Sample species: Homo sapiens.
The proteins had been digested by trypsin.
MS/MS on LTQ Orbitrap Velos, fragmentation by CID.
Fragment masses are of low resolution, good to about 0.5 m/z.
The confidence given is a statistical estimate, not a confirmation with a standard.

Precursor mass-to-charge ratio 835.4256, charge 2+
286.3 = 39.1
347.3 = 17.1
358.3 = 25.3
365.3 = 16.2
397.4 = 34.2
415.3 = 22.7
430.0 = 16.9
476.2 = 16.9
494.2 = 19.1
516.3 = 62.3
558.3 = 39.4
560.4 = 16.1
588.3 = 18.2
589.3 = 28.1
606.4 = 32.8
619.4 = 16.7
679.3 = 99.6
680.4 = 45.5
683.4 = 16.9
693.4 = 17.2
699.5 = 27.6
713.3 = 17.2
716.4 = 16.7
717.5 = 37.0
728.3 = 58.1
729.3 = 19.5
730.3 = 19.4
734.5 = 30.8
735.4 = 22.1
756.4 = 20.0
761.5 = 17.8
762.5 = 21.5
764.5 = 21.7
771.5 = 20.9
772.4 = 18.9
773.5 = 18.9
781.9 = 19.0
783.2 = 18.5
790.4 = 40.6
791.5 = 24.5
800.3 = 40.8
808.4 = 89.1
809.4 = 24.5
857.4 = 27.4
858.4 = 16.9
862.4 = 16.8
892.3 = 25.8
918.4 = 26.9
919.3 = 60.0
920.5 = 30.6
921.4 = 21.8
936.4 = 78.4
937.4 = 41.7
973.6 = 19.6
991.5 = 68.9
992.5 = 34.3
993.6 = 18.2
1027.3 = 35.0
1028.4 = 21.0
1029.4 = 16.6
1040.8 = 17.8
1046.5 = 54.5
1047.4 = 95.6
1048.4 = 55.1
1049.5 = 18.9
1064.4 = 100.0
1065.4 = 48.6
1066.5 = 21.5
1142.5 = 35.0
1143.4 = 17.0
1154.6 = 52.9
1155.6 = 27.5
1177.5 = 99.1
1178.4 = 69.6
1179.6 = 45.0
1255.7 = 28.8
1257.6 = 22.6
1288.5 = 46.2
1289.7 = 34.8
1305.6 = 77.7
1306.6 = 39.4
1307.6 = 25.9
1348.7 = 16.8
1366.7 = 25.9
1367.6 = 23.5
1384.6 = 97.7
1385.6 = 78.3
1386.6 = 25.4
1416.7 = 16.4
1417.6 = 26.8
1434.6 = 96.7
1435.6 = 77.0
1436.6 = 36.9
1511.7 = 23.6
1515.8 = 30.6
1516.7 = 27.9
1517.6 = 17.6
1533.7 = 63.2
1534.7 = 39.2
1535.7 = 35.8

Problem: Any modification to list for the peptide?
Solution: Yes. Mods: a heavy SILAC label on K1 and a heavy SILAC label on K13.

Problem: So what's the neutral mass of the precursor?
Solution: Mass (neutral) 1668.837 Da, computed as (m/z − 1.00728) × 2.

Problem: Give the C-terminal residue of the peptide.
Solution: Lysine, K.

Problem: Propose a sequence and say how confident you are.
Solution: K(+8)VEQLQQEYTEMK(+8), 99%

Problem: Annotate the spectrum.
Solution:
347.3,b3-H2O
365.3,b3
415.3,y3
476.2,b4-NH3
516.3,y4
588.3,b5-H2O
589.3,b5-NH3
606.4,b5
679.3,y5
680.4,y5 isotope
716.4,b6-H2O
734.5,b6
808.4,y6
809.4,y6 isotope
862.4,b7
936.4,y7
937.4,y7 isotope
973.6,b8-H2O
991.5,b8
992.5,b8 isotope
1064.4,y8
1065.4,y8 isotope
1154.6,b9
1155.6,b9 isotope
1177.5,y9
1178.4,y9 isotope
1255.7,b10
1305.6,y10
1306.6,y10 isotope
1366.7,b11-H2O
1384.6,b11
1385.6,b11 isotope
1434.6,y11
1435.6,y11 isotope
1515.8,b12
1516.7,b12 isotope
1533.7,y12
1534.7,y12 isotope

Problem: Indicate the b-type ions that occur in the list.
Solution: b3, b5, b6, b7, b8, b9, b10, b11 and b12.

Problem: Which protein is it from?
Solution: E3 ubiquitin/ISG15 ligase TRIM25 (TRIM25, Q14258), residues 237 to 249.